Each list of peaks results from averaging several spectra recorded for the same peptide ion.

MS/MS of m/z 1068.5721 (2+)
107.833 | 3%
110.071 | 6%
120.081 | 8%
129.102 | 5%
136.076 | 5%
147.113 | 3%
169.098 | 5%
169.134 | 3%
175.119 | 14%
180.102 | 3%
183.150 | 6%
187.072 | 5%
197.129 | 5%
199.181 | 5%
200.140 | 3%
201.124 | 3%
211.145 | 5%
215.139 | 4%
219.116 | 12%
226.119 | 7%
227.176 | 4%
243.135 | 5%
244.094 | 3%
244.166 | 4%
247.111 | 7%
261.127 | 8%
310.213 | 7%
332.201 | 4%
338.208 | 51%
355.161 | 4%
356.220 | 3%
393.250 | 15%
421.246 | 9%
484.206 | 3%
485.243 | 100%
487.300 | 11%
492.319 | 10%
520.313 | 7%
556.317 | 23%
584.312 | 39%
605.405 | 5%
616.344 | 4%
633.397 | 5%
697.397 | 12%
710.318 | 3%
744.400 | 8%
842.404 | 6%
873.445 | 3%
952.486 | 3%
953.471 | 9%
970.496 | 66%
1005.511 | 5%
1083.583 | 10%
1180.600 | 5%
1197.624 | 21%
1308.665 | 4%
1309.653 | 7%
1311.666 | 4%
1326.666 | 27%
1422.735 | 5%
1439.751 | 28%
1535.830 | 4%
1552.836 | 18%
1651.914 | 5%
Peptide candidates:
- Q(-17.03)LLM(+15.99)VLLENIPEQESRPK (0.99)
PTMs: cyclisation to pyroglutamate on Q1 and oxidation on M4
Monoisotopic mass: 2135.1296 Da
Residues whose order the peaks leave open: Q1-L3, S15-R16
Peak identities:
m/z 129.10: y1-H2O
m/z 147.11: y1
m/z 183.15: int IP-CO
m/z 197.13: a2
m/z 199.18: int LL-CO
m/z 211.15: int IP
m/z 215.14: int LE-CO
m/z 219.12: int M(+15.99)V-CO
m/z 227.18: int LL
m/z 243.14: int LE
m/z 244.09: int EN
m/z 244.17: y2
m/z 247.11: int M(+15.99)V
m/z 261.13: int LM(+15.99)
m/z 310.21: a3
m/z 338.21: b3
m/z 355.16: int PEQ
m/z 356.22: int LLE
m/z 421.25: b4-CH4SO
m/z 484.21: int PEQE
m/z 485.24: b4
m/z 487.30: y4
m/z 520.31: b5-CH4SO
m/z 556.32: a5
m/z 584.31: b5
m/z 616.34: y5
m/z 633.40: b6-CH4SO
m/z 697.40: b6
m/z 744.40: y6
m/z 873.45: y7
m/z 952.49: y8-H2O
m/z 953.47: y8-NH3
m/z 970.50: y8
m/z 1083.58: y9
m/z 1180.60: y10-NH3
m/z 1197.62: y10
m/z 1308.67: y11-H2O
m/z 1326.67: y11
m/z 1422.74: y12-NH3
m/z 1439.75: y12
m/z 1552.84: y13
m/z 1651.91: y14

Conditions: Organism of origin: Escherichia coli. The fragmentation method was HCD.